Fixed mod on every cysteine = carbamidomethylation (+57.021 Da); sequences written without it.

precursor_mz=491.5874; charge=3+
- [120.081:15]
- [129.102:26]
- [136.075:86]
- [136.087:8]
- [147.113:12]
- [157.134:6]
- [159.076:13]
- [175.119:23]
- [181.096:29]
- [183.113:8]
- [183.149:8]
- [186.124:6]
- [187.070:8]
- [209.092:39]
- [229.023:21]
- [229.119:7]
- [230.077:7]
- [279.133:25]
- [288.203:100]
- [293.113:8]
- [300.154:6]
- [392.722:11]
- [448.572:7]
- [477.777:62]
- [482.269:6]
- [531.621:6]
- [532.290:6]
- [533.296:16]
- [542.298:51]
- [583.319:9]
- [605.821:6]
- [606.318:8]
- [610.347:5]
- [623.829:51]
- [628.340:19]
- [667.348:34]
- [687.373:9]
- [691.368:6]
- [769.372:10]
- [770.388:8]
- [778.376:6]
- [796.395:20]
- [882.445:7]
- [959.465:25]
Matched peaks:
m/z 175.119: y1 +R
m/z 288.203: y2 +L
m/z 628.340: y5 +PQD
m/z 392.722: y6++ +R
m/z 477.777: y8++ +GL
m/z 542.298: y9++ +E
m/z 623.829: y10++ +Y
m/z 448.572: y11+++ +P
m/z 533.296: y9-H2O++
m/z 209.092: b2-H2O
m/z 159.076: int(EG-CO)
m/z 187.070: int(EG)
m/z 229.119: int(DL)
m/z 293.113: int(YE)
m/z 300.154: int(EGL)
m/z 136.075: imm(Y)
Candidate: EPYEGLRPQDLR
Match probability: 99%
Alternatives: -
Molecular formula: C64H101N19O21
Theoretical neutral mass: 1471.7419 Da
Precursor error: -1.1 ppm
Matched intensity: 60%
Cleavages seen: 8 of 11
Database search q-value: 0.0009
Protein's organism: Homo sapiens
Observed mass: 1471.740 Da

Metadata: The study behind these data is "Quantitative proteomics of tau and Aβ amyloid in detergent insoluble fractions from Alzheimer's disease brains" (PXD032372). The analysed material came from Homo sapiens. Conditions of this sample: material: frontal cortex; clinical group: Alzheimer's disease. Protease used: trypsin. Instrument = Orbitrap Eclipse; fragmentation = HCD.